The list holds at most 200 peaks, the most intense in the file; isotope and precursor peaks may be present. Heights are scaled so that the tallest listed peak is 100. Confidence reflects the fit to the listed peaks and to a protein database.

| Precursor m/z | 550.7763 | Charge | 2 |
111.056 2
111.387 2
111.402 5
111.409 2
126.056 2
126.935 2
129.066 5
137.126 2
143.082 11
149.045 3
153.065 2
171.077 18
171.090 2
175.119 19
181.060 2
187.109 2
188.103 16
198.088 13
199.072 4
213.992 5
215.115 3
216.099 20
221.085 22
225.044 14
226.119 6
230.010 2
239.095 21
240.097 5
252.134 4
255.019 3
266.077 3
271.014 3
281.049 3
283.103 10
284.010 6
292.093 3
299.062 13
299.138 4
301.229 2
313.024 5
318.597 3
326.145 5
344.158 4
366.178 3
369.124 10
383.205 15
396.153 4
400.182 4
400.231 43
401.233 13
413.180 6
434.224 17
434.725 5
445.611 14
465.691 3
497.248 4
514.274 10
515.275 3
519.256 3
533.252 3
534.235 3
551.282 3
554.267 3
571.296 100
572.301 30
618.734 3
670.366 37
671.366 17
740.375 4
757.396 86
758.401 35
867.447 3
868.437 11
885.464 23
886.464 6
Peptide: NTQSVGNPQR (secure)
Modifications: none
Bonds covered: 7 of 9
Taxon: Homo sapiens
Neutral mass: 1099.538 Da
Fragment annotation: y1 175.119, SV internal 187.109, a2 188.103, b2-H2O 198.088, b2-NH3 199.072, b2 216.099, PQ internal 226.119, b3-H2O 326.145, b3 344.158, y3-NH3 383.205, y3 400.231, y3 isotope 401.233, b4-H2O 413.180, y8-H2O++ 434.224, y8-H2O++ isotope 434.725, y4-NH3 497.248, y4 514.274, y4 isotope 515.275, y5-NH3 554.267, y5 571.296, y5 isotope 572.301, y6 670.366, y6 isotope 671.366, y7-NH3 740.375, y7 757.396, y7 isotope 758.401, y8-H2O 867.447, y8-NH3 868.437, y8 885.464, y8 isotope 886.464

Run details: Species: Homo sapiens. Fragmentation mode: HCD.